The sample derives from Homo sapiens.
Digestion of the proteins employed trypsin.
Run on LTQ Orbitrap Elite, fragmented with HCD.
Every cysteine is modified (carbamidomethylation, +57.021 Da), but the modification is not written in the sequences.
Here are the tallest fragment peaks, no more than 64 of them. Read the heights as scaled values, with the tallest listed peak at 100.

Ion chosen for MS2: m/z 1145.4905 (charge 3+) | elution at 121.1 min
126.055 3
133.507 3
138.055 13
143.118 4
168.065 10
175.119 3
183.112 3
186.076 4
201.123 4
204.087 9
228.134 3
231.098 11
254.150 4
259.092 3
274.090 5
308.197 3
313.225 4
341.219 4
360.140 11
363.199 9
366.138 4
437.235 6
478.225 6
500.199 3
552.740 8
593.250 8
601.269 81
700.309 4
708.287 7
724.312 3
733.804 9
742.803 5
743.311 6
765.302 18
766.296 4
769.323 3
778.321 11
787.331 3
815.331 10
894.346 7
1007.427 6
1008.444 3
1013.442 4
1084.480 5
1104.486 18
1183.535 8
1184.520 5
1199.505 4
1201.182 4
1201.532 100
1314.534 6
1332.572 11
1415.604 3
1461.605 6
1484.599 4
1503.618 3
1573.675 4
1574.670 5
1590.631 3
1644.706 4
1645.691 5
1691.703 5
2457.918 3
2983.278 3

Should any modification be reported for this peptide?
Modifications to report: none.

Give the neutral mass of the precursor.
3433.450 Da, i.e. (m/z − 1.00728) × 3.

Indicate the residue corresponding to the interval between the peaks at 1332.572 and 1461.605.
Gap: 129.033 | Match: glutamate (E) | Residue mass: 129.043

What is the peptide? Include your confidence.
GLGIDEDDPTADDTSAAVTEEMPPLEGDDDTSR (near certain)

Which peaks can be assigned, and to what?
[(143.118, "a2"), (175.119, "y1"), (183.112, "int. VT-H2O"), (201.123, "int. VT"), (228.134, "b3"), (231.098, "int. TE"), (259.092, "int. EE"), (308.197, "int. PPL"), (313.225, "a4"), (341.219, "b4"), (360.140, "int. TEE"), (363.199, "y3"), (478.225, "y4"), (500.199, "int. PTADD"), (552.740, "y10^2"), (593.250, "y5"), (601.269, "y11^2"), (700.309, "b7"), (708.287, "y6"), (765.302, "y7"), (815.331, "b8"), (894.346, "y8"), (1007.427, "y9"), (1013.442, "b10"), (1084.480, "b11"), (1104.486, "y10"), (1183.535, "y11-H2O"), (1184.520, "y11-NH3"), (1199.505, "b12"), (1201.532, "y11"), (1314.534, "b13"), (1332.572, "y12"), (1461.605, "y13"), (1484.599, "b15-H2O"), (1644.706, "b17"), (1691.703, "y15")]